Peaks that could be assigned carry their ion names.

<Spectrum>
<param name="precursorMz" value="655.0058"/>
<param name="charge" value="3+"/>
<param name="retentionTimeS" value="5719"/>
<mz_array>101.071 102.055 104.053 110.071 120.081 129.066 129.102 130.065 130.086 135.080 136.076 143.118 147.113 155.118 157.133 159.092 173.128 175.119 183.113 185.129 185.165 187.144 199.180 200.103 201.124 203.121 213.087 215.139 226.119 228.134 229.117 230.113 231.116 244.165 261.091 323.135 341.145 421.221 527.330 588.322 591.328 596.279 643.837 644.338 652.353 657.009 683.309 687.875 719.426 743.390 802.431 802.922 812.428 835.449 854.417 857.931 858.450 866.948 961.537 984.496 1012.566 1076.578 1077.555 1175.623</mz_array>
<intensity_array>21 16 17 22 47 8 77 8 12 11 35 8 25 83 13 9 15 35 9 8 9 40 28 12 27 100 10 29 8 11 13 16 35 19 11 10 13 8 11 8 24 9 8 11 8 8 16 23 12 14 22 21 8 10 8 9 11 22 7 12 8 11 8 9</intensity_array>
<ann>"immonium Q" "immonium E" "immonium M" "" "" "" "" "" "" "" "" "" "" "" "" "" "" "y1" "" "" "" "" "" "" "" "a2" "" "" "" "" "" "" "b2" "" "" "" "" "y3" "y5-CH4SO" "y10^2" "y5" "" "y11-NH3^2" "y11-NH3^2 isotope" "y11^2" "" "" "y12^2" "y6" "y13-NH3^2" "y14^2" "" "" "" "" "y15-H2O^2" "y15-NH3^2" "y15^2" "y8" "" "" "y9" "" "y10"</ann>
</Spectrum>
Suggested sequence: VMETQAQVDELKGIM[Oxidation]VR
Chance of being right: 0.99
Source protein: Vesicle-associated membrane protein 7 (VAMP7, P51809); Position in protein: 126-142; Taxon: Homo sapiens; Neutral mass: 1961.996 Da; Residues the ladder does not order: V1-M2, T4-Q5, E10-L11, G13-I14, M15-V16

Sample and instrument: Organism of origin: Homo sapiens. Experimental condition: strain: primary erythroid progenitor (CFU-E) cells; material: whole cell lysate; clinical group: healthy donor; treatment: unstimulated, growth factor deprived; method: label-free LC-MS/MS, Q Exactive. Proteins were subjected to digestion with trypsin. Fragmentation was carried out by HCD.